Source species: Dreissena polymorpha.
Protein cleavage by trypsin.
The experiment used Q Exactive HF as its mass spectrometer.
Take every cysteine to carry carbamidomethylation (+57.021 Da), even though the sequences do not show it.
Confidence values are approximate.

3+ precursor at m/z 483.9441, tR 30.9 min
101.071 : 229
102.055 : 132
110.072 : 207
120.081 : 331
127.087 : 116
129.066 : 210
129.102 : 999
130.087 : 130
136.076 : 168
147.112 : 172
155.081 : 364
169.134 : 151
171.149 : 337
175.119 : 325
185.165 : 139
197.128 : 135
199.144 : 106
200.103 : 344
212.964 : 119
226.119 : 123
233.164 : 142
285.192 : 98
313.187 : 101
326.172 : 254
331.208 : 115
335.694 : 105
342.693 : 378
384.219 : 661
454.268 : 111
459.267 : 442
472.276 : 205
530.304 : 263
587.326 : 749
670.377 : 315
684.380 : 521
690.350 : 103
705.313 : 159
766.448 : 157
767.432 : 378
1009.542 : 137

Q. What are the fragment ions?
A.
175.12 y1 +R
331.21 y3 +GV
459.27 y5 +GA
530.30 y6 +A
587.33 y7 +G
684.38 y8 +P
342.69 y8++
1009.54 y11 +PVE
129.07 b2 +GA
200.10 b3 +A
313.19 b4 +L
766.45 b8
101.07 a2
285.19 a4
226.12 PGA internal
326.17 PVE internal
454.27 KPVE internal
102.06 imm E

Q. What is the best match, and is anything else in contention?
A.
- GAALKPVEPGAGAGVR (prob. 0.99)